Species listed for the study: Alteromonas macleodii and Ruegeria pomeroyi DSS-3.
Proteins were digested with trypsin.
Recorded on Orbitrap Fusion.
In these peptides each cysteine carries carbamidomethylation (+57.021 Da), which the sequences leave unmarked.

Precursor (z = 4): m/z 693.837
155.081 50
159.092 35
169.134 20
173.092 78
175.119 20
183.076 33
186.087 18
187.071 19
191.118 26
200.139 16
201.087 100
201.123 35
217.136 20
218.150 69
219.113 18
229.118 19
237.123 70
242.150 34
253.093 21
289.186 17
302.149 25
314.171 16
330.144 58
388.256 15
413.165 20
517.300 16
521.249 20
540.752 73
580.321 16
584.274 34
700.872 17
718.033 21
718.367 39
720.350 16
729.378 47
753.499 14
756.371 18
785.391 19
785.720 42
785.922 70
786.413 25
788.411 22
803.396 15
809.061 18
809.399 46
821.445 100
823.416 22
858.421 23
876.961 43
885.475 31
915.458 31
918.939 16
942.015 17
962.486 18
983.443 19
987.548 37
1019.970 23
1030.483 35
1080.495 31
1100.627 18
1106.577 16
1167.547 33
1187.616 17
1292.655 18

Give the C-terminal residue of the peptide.
K, that is, lysine.

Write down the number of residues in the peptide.
It contains 25 residues.

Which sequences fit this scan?
EAFASDARFPGETILHDWPDEAVAK (high)

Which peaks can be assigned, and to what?
W immonium 159.092 | a2 173.092 | b2-H2O 183.076 | y2-H2O 200.139 | b2 201.087 | y2-NH3 201.123 | y2 218.150 | internal-AVA 242.150 | internal-FPG 302.149 | b3-H2O 330.144 | y4 388.256 | internal-PDEA 413.165 | y5 517.300 | y10 2+ 584.274 | y19 3+ 718.033 | y19 3+ iso1 718.367 | y7 729.378 | y20 3+ 756.371 | y21 3+ 785.391 | y21 3+ iso1 785.720 | b15 2+ 803.396 | y22 3+ 809.061 | y22 3+ iso1 809.399 | y8 915.458 | y9 1030.483 | y10 1167.547

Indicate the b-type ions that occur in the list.
b2 and b15.

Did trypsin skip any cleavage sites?
Missed after R8; count 1.

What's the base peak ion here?
The signal at m/z 201.087 corresponds to b2, namely the first 2 residues (EA), charge 1+.